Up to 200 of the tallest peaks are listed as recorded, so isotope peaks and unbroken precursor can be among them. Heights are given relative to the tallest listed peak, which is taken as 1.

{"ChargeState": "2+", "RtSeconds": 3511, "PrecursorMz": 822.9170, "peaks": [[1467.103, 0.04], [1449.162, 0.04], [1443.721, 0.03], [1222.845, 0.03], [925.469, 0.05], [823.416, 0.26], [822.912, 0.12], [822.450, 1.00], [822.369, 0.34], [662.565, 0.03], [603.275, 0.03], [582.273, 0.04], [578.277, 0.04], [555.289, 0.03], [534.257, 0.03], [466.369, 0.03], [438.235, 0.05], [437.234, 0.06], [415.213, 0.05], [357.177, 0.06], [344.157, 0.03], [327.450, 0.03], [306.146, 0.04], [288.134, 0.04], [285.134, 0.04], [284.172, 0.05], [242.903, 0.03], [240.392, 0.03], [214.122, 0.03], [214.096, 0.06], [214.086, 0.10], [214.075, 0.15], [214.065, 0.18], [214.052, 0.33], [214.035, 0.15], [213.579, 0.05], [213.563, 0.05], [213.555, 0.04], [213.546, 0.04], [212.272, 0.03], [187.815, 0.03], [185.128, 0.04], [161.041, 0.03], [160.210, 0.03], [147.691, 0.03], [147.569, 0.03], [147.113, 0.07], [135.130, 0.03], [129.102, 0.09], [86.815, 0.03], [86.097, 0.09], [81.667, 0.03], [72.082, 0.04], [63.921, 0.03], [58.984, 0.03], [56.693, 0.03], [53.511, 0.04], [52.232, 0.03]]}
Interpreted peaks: parent^2 822.912, y1-H2O 129.102, imm L/I 86.097, y1 147.113, y7 925.469, y3 415.213, y2 284.172, y4 578.277, b3-H2O 288.134, imm V 72.082, b3 306.146, b5 534.257, b6-H2O 603.275
Assignment: FGTVESVPIHYMHK, 0.99
Mods: none; Formula: C76H113N19O20S; From protein: alpha,alpha-trehalose-phosphate synthase (UDP-forming) (CNAG_05292, J9VJZ1); Position in protein: 477-490; Taxon: Cryptococcus neoformans; Precursor neutral mass: 1643.819 Da

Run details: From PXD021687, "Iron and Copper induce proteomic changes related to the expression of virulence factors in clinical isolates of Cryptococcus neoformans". The sample material stems from Cryptococcus neoformans VNI. Sample details: strain: clinical isolate 2807 (VNI); material: cytoplasmic protein extract of yeast cells; medium: minimal medium. Digest: trypsin. Instrument: Q Exactive HF.